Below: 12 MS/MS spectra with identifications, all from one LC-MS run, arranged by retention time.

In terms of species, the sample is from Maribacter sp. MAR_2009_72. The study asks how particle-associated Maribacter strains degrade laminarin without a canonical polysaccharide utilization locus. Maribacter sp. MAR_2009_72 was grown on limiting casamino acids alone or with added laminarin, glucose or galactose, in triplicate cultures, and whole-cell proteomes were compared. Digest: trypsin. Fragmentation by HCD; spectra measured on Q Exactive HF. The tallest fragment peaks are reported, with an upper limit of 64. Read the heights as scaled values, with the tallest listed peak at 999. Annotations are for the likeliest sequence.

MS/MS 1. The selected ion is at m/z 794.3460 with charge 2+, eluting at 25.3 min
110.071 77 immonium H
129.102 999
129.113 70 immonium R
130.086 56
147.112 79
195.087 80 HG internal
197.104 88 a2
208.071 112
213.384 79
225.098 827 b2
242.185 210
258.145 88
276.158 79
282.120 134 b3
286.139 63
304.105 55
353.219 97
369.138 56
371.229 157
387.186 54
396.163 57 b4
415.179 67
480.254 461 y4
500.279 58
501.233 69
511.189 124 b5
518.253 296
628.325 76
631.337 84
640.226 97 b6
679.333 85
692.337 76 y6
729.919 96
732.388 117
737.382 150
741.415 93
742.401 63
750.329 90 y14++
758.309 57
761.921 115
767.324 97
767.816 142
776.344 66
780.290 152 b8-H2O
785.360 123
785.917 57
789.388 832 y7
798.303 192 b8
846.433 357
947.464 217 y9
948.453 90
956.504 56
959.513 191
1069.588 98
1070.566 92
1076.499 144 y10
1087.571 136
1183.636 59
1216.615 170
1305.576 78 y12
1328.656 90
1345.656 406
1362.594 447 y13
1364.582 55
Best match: SHGNDEGTPPDGFTR as its M+1 isotope - confident
Mods: none; Molecular formula: C65H95N21O26; Calculated monoisotopic mass: 1585.6757 Da; Share of listed intensity explained: 42%; Bond coverage: 9 of 14; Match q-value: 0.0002

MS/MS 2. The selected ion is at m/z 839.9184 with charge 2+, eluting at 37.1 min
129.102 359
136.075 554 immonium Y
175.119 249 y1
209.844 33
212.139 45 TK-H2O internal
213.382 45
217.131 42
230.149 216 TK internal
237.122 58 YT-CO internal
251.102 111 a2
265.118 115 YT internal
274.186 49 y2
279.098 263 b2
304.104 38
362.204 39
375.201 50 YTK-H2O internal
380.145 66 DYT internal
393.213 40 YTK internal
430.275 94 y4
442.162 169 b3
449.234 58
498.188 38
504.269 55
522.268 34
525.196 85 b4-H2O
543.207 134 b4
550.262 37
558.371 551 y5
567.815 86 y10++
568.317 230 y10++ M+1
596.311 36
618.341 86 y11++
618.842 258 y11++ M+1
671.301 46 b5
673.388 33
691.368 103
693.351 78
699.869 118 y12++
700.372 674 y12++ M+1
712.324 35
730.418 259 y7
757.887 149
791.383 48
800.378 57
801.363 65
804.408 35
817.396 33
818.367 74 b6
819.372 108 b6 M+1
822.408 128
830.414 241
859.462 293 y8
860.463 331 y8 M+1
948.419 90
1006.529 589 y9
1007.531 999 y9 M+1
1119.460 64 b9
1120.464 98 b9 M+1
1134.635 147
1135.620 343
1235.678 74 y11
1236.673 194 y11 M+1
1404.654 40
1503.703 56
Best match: YDYTKFEGDKGVVR as its M+2 isotope - confident
Mods: none; Molecular formula: C76H113N19O24; Calculated monoisotopic mass: 1675.8206 Da; Share of listed intensity explained: 75%; Bond coverage: 10 of 13; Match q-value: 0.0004

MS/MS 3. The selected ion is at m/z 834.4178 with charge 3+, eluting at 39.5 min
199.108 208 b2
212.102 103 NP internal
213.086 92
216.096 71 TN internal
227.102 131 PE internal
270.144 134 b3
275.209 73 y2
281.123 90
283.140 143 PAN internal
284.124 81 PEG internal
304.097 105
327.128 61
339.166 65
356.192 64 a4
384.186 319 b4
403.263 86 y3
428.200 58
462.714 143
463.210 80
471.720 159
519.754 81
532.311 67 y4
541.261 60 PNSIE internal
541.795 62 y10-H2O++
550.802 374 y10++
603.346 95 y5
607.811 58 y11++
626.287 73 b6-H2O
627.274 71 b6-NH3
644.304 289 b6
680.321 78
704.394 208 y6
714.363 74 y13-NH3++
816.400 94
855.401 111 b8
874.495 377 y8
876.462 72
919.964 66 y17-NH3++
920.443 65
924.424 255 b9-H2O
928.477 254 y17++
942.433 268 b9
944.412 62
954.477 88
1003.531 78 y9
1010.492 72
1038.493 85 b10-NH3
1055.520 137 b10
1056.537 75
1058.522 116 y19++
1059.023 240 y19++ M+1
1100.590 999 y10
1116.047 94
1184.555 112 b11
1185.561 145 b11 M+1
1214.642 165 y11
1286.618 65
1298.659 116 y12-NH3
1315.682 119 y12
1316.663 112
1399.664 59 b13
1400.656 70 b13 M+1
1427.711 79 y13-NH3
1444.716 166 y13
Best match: TPANPYPNSIETNPEGLTAEQKK as its M+2 isotope - probable
Mods: none; Molecular formula: C108H171N29O39; Calculated monoisotopic mass: 2498.2289 Da; Share of listed intensity explained: 79%; Bond coverage: 17 of 22; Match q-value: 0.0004

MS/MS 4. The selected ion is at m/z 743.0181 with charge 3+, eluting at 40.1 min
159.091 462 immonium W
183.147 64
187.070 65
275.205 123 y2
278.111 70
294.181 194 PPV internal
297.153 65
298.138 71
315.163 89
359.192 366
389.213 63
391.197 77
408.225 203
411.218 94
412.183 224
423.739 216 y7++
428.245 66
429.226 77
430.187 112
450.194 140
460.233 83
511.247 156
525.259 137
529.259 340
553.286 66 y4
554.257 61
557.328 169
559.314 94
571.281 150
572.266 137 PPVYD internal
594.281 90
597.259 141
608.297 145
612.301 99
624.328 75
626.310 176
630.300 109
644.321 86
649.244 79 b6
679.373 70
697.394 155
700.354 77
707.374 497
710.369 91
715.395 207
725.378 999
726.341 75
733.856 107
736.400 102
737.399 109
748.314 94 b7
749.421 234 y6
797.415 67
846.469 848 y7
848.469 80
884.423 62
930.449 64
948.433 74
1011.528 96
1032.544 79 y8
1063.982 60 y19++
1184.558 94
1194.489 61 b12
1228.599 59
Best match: VGSM[Oxidation]EEVSTSGNWPPVYDKK as its M+1 isotope - probable
Mods: oxidation on M4; Molecular formula: C97H148N24O34S; Calculated monoisotopic mass: 2225.0310 Da; Share of listed intensity explained: 27%; Bond coverage: 8 of 19; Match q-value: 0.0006

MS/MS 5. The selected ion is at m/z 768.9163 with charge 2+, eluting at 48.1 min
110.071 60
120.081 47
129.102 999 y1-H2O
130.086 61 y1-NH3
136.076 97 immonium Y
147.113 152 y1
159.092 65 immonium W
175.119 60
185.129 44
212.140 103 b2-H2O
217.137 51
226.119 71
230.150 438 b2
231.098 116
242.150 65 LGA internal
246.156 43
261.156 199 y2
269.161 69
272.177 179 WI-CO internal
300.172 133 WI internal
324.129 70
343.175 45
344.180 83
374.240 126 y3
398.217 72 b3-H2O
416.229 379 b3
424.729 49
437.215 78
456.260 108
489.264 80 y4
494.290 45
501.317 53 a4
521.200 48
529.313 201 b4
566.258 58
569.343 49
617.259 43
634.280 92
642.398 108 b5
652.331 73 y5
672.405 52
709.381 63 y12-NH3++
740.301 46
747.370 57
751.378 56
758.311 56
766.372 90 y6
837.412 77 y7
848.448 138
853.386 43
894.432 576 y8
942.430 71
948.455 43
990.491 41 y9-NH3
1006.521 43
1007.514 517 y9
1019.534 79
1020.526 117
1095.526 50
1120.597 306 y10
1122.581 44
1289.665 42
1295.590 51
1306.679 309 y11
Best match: TKWILGANYDINK as its M+1 isotope - confident
Mods: none; Molecular formula: C71H110N18O20; Calculated monoisotopic mass: 1534.8144 Da; Share of listed intensity explained: 71%; Bond coverage: 11 of 12; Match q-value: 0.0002

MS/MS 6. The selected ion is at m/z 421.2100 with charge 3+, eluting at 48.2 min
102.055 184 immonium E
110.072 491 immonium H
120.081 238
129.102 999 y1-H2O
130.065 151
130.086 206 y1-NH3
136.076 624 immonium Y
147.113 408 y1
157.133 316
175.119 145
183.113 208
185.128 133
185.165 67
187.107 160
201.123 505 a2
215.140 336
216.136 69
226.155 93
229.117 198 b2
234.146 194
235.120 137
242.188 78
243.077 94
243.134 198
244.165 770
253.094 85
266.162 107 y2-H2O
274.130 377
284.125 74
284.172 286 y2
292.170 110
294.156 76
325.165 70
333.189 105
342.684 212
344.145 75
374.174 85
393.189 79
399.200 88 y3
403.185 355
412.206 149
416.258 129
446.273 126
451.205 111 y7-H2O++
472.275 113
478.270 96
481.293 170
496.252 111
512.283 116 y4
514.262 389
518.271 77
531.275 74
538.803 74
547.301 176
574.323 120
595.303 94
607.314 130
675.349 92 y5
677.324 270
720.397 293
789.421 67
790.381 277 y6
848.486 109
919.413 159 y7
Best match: VEIEDYLDHK as its M+1 isotope - confident
Mods: none; Molecular formula: C56H85N13O20; Calculated monoisotopic mass: 1259.6034 Da; Share of listed intensity explained: 38%; Bond coverage: 8 of 9; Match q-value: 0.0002

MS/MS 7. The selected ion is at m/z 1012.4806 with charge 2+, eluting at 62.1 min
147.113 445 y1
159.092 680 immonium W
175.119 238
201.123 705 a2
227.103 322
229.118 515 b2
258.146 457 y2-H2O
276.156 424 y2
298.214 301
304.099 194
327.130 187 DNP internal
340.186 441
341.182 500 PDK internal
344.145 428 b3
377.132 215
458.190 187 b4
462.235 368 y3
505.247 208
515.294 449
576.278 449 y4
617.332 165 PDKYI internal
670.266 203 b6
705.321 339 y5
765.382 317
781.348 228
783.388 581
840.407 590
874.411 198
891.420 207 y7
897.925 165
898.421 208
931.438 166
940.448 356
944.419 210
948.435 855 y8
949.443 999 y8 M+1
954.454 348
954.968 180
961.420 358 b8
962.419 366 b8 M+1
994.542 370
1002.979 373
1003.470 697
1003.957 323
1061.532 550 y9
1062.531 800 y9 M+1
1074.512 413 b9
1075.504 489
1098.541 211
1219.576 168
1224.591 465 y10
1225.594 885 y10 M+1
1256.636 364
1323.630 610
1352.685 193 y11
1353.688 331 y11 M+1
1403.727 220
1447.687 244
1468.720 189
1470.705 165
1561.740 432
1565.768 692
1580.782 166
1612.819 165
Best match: DLDNPDKYIGSVENWEK as its M+2 isotope - confident
Mods: none; Molecular formula: C89H132N22O32; Calculated monoisotopic mass: 2020.9378 Da; Share of listed intensity explained: 51%; Bond coverage: 13 of 16; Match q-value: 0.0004

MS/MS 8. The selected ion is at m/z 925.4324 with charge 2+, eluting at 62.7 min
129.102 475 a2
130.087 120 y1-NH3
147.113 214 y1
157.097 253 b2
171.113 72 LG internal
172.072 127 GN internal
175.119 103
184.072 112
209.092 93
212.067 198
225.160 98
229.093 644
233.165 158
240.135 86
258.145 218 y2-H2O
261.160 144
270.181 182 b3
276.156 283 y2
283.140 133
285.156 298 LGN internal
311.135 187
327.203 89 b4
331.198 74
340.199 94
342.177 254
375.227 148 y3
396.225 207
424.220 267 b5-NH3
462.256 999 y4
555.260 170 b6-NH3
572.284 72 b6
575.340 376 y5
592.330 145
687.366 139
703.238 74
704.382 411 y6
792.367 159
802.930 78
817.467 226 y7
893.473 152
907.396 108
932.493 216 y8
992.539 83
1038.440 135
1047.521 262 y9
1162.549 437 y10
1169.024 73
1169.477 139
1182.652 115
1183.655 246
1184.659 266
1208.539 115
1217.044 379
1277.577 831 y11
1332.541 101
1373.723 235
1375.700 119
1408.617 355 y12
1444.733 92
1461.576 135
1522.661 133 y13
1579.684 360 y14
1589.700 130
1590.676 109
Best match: GVLGNMDDDDIEISVEK as its M+1 isotope - confident
Mods: none; Molecular formula: C76H125N19O32S; Calculated monoisotopic mass: 1847.8459 Da; Share of listed intensity explained: 56%; Bond coverage: 15 of 16; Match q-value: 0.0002

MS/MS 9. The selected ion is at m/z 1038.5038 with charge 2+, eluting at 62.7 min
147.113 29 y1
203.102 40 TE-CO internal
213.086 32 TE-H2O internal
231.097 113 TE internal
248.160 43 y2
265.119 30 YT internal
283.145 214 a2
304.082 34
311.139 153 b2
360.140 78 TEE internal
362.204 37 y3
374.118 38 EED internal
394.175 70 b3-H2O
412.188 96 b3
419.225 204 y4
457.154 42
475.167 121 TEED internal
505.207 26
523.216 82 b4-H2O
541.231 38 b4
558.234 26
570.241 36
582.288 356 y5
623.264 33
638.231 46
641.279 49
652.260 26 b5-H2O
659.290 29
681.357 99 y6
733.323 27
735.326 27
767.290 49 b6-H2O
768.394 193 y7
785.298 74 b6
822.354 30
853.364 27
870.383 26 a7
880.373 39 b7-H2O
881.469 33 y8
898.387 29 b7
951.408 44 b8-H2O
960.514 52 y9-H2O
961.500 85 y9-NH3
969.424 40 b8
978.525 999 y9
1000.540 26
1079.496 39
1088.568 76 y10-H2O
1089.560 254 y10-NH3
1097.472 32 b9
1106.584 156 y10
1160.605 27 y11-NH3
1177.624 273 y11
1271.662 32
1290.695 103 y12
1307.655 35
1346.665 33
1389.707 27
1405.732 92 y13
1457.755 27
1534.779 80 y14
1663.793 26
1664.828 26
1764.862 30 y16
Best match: FYTEEDLAQPLSVYGNTK as its M+1 isotope - confident
Mods: none; Molecular formula: C94H139N21O32; Calculated monoisotopic mass: 2073.9895 Da; Share of listed intensity explained: 87%; Bond coverage: 16 of 17; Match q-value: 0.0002

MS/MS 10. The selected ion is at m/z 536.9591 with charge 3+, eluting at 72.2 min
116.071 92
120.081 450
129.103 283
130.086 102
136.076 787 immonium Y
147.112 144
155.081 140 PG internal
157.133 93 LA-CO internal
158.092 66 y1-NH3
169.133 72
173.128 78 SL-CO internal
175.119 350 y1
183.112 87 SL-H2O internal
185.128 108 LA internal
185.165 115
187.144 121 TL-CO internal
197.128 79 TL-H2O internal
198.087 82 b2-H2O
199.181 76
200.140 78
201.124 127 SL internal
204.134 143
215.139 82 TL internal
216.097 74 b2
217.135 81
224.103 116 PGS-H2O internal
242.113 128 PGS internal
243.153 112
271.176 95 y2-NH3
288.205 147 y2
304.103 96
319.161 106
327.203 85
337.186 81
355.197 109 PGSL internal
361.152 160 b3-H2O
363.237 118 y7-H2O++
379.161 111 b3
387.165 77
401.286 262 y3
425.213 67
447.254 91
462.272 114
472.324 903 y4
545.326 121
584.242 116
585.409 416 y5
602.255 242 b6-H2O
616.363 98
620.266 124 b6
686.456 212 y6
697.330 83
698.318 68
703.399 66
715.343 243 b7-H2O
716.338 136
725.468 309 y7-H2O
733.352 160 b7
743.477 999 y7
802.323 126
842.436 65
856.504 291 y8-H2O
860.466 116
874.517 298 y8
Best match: QSYPGSLMGTLALLR as its M+2 isotope - confident
Mods: none; Molecular formula: C71H119N19O21S; Calculated monoisotopic mass: 1605.8549 Da; Share of listed intensity explained: 69%; Bond coverage: 11 of 14; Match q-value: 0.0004

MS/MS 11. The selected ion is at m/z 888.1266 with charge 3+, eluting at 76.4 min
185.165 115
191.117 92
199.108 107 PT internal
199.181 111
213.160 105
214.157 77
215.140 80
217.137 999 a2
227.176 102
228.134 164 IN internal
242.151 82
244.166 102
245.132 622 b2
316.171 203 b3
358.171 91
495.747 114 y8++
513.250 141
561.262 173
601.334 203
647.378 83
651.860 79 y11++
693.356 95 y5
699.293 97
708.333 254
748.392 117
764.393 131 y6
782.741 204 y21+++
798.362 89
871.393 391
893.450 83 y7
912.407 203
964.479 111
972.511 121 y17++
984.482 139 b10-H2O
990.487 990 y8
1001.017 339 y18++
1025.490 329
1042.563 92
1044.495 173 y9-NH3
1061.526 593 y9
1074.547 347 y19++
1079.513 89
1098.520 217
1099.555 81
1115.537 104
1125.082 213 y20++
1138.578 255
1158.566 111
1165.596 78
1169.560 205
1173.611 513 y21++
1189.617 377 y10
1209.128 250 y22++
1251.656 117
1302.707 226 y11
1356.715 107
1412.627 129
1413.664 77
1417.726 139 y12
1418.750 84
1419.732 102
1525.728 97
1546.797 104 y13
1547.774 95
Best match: MIAPTFGGINLEDIKAPEAFEIER as its M+1 isotope - confident
Mods: none; Molecular formula: C120H189N29O37S; Calculated monoisotopic mass: 2660.3520 Da; Share of listed intensity explained: 59%; Bond coverage: 15 of 23; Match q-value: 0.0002

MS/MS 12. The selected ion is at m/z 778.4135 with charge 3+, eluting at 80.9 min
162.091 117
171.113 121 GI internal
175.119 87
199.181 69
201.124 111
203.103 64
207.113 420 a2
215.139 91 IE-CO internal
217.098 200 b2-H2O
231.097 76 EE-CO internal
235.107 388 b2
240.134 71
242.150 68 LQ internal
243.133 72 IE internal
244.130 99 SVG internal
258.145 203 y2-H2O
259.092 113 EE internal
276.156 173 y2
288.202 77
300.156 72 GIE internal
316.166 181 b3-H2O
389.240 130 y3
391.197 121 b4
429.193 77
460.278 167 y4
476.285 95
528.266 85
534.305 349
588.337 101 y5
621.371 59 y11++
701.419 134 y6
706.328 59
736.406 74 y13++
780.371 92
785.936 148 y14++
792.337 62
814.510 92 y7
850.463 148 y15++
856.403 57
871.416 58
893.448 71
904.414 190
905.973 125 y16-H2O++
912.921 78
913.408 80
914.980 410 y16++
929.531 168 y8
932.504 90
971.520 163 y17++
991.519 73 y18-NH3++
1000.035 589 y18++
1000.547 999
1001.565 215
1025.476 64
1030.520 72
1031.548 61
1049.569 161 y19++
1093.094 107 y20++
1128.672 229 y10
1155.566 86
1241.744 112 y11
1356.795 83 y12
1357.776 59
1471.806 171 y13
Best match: FSVGIEEVDDLKADILQAIEK as its M+1 isotope - confident
Mods: none; Molecular formula: C104H170N24O36; Calculated monoisotopic mass: 2331.2210 Da; Share of listed intensity explained: 62%; Bond coverage: 18 of 20; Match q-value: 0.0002